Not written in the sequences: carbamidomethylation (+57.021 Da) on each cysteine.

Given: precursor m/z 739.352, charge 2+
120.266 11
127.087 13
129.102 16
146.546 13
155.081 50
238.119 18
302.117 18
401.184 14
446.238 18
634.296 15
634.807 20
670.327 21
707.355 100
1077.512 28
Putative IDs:
* GPM[Oxidation]VGNHVSHANNK, probability 90%
Modified residues: oxidation on M3 | Monoisotopic mass: 1476.6892 Da | Intensity explained: 83% | Backbone bonds with an ion: 5 of 13 | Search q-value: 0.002 | Precursor neutral mass: 1476.689 Da
Marked peaks:
120.266 11 ?
127.087 13 a2
129.102 16 y1-H2O
146.546 13 ?
155.081 50 b2
238.119 18 b3-CH4SO
302.117 18 b3
401.184 14 b4
446.238 18 y4
634.296 15 ?
634.807 20 ?
670.327 21 y6
707.355 100 prec-CH4SO^2
1077.512 28 y10

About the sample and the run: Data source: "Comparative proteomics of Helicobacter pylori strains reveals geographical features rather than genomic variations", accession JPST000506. Experimental condition: organism: Helicobacter pylori. Proteolysis: trypsin.